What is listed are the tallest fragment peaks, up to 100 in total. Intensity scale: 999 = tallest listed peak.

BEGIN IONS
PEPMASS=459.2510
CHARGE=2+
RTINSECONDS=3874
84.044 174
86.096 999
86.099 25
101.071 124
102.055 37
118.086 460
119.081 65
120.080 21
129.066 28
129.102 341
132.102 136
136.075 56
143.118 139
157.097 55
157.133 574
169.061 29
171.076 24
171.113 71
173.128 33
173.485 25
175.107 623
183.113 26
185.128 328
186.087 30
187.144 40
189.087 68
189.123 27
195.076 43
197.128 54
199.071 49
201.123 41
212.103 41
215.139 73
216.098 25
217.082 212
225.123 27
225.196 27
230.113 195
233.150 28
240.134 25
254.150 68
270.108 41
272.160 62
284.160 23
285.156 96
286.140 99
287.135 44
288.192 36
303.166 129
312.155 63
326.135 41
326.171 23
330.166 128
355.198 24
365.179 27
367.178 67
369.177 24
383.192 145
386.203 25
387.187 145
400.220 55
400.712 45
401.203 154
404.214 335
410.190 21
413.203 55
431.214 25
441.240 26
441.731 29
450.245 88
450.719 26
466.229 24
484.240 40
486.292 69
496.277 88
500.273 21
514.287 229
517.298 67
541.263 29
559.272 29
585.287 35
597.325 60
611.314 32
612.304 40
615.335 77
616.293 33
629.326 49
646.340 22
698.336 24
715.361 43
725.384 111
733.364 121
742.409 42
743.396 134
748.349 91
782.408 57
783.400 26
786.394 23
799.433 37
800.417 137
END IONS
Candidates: {"ALSELTQGV": "confident"}
Elemental formula: C39H68N10O15 | Error: +1.0 ppm | Explained intensity: 75% | Backbone bonds with an ion: 7 of 8 | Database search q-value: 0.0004 | From protein: Kinesin-like protein KIF20B (KIF20B, Q96Q89) | Protein's organism: Homo sapiens | Observed mass: 916.487 Da
Peak assignments: 84.044 is imm(E-H2O) | 86.096 is imm(L/I) | 101.071 is imm(Q) | 102.055 is imm(E) | 118.086 is y1 | 157.097 is y2-H2O | 157.133 is a2 | 173.128 is internal LS-CO | 175.107 is y2 | 183.113 is internal LS-H2O | 185.128 is b2 | 186.087 is internal QG | 187.144 is internal LT-CO | 189.087 is internal SE-CO | 197.128 is internal LT-H2O | 199.071 is internal SE-H2O | 201.123 is internal LS | 212.103 is internal TQ-H2O | 215.139 is internal LT | 217.082 is internal SE | 230.113 is internal TQ | 254.150 is b3-H2O | 272.160 is b3 | 285.156 is y3-H2O | 286.140 is y3-NH3 | 287.135 is internal TQG | 303.166 is y3 | 312.155 is internal LSE-H2O | 330.166 is internal LSE | 383.192 is b4-H2O | 386.203 is y4-H2O | 387.187 is y4-NH3 | 400.220 is internal LTQG | 401.203 is b4 | 404.214 is y4 | 431.214 is internal SELT | 450.245 is prec-H2O^2 | 486.292 is a5 | 496.277 is b5-H2O | 500.273 is y5-NH3 | 514.287 is b5 | 517.298 is y5 | 597.325 is b6-H2O | 615.335 is b6 | 646.340 is y6 | 715.361 is y7-H2O | 725.384 is b7-H2O | 743.396 is b7 | 782.408 is b8-H2O | 800.417 is b8

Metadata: Taxon: Homo sapiens. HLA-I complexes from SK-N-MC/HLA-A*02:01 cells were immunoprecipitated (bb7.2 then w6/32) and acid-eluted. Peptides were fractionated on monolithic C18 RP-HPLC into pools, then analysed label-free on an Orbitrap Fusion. These are peptides measured without any protease digest. Spectra were acquired by HCD fragmentation; the instrument was Orbitrap Fusion.